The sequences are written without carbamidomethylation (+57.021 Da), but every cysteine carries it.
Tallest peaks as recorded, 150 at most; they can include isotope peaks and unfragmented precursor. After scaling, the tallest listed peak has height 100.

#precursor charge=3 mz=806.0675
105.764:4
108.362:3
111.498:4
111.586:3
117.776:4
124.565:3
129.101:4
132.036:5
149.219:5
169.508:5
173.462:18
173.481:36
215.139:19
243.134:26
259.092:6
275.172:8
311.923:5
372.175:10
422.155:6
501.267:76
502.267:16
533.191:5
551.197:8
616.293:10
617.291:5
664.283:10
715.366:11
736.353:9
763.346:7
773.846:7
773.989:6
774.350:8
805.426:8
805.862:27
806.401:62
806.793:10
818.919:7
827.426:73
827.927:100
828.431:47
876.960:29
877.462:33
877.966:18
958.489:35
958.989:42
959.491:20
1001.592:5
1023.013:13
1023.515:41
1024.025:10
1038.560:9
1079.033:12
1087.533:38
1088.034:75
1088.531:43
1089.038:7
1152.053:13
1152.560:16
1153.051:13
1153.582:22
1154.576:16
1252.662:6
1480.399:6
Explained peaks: 275.172 [y2 +QK]; 501.267 [y4 +PE]; 616.293 [y5 +D]; 715.366 [y6 +V]; 827.426 [y14++]; 876.960 [y15++ +V]; 958.489 [y16++ +Y]; 1023.013 [y17++ +E]; 1087.533 [y18++ +E]; 1152.053 [y19++ +E]; 243.134 [b2 +IE]; 372.175 [b3 +E]; 664.283 [b5 +EY]; 763.346 [b6 +V]; 129.101 [y1-H2O]; 818.919 [y14-NH3++]; 215.139 [a2]; 259.092 [int EE]; 422.155 [int EEY]; 551.197 [int EEEY]; 502.267 [y4 iso1]; 617.291 [y5 iso1]; 827.927 [y14++ iso1]; 828.431 [y14++ iso2]; 877.462 [y15++ iso1]; 877.966 [y15++ iso2]; 958.989 [y16++ iso1]; 959.491 [y16++ iso2]; 1088.034 [y18++ iso1]; 1088.531 [y18++ iso2]; 1089.038 [y18++ iso3]; 1152.560 [y19++ iso1]
What it could be:
#1 IEEEYVPLRDESQLVDPEQK [99%]
PTMs: none
Elemental formula: C105H166N26O39
Calculated monoisotopic mass: 2415.1805 Da
Mass error: +0.1 ppm
Explained intensity: 69%
Bond coverage: 10 of 19
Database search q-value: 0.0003
Protein: Ribosome biogenesis protein Ltv1 (ltv1, B6K0E4)
Protein's organism: Schizosaccharomyces japonicus
Order not shown by the fragments: P7-L14, P17-E18, Q19-K20

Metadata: organism=Schizosaccharomyces japonicus. Recorded for this sample: material: vegetative cells; genotype: Pab2-TurboID fusion; treatment: bait: Pab2-TurboID proximity labeling; extract: streptavidin enrichment of biotinylated proteins. Enzymatic digestion was performed using trypsin. Acquisition details: instrument Orbitrap Fusion, fragmentation HCD.